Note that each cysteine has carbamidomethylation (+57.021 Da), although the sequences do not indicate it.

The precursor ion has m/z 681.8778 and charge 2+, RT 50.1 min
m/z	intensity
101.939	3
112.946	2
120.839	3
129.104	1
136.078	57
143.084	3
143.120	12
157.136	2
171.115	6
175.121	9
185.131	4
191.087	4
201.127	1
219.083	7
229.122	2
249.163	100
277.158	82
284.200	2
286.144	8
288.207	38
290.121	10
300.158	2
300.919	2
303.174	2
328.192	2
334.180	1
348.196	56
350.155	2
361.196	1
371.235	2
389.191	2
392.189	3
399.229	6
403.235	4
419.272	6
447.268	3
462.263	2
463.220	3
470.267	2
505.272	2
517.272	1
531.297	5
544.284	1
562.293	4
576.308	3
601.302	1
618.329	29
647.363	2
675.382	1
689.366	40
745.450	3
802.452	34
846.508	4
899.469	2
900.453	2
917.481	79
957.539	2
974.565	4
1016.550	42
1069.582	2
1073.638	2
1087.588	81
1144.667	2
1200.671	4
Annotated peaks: y4 (462.263); y7 (745.450); y8 (846.508); y9 (974.565); y10 (1073.638); y11 (1144.667); b2 (219.083); b3 (290.121); b4 (389.191); y1-H2O (129.104); y9-NH3 (957.539); a2 (191.087); a4 (361.196)
Rank 1: SMAVQTGLLSEVK, probability 0.90
Mods: none
Chemical formula: C58H103N15O20S
Calculated mass: 1361.7225 Da
Precursor mass error: +13.6 ppm
Backbone bonds with an ion: 6 of 12
From protein: Alanine--tRNA ligase (alaS, A0AAW8RDL1)
Species: Carnobacterium divergens
Neutral mass: 1361.741 Da
Probable second peptide in the scan: YLAVDLASQDIR (2+), giving y1 (175.121); b2 (277.158); y2 (288.207); b3 (348.196); y3 (403.235); b4 (447.268); y4 (531.297); b5 (562.293); y5 (618.329); b6 (675.382); y6 (689.366); y7 (802.452); y8 (917.481); y9 (1016.550); y10 (1087.588); y11 (1200.671)

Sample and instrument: Recorded for this sample: material: bacterial cells; medium: meat simulation medium; time: exponential growth phase. Enzyme used for proteolysis: trypsin. The instrument in this experiment was Q Exactive HF-X; ions were fragmented by HCD.